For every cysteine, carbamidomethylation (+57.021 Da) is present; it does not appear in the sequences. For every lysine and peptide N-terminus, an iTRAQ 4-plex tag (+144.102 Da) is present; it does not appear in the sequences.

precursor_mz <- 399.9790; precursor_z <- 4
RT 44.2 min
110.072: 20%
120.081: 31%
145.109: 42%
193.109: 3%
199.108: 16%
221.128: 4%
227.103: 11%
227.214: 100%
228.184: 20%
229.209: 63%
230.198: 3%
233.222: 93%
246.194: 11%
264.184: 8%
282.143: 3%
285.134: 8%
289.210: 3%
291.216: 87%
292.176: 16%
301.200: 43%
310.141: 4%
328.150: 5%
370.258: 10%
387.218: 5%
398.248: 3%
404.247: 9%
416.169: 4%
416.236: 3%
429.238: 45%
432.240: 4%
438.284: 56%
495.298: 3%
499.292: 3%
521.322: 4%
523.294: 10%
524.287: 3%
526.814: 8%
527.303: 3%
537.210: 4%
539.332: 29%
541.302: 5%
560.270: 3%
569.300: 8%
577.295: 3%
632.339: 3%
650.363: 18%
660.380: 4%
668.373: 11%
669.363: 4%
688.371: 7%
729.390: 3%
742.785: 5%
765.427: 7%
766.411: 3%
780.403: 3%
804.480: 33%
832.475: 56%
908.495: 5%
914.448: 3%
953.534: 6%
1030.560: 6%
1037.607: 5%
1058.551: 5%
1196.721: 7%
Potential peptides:
1. FHMKPETFK (prob. 99%)
Modified residues: only the fixed ones; Theoretical neutral mass: 1595.8859 Da; Mass error: +0.6 ppm; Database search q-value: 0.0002; Residues whose order the peaks leave open: M3-K4
Explained peaks:
m/z 291.216: y1 +K
m/z 438.284: y2 +F
m/z 539.332: y3 +T
m/z 668.373: y4 +E
m/z 765.427: y5 +P
m/z 292.176: b1 +F
m/z 429.238: b2 +H
m/z 832.475: b4 +MK
m/z 521.322: y3-18
m/z 650.363: y4-18
m/z 264.184: a1
m/z 804.480: a4
m/z 199.108: int. PE-28
m/z 227.103: int. PE
m/z 310.141: int. PET-18
m/z 328.150: int. PET
m/z 370.258: int. KP
m/z 404.247: int. MK
m/z 541.302: int. HMK
m/z 110.072: immonium H
m/z 120.081: immonium F
m/z 145.109: intact tag

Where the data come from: organism=Neisseria gonorrhoeae. Sample details: material: cells; medium: GC agar; time: 20 h growth; extract: whole-cell lysate, tryptic peptides; itraq channels: reference strain ATCC 49226 (114) and three cephalosporin-resistant clinical isolates (115, 116, 117). Enzyme used for proteolysis: trypsin. The experiment used Q Exactive as its mass spectrometer.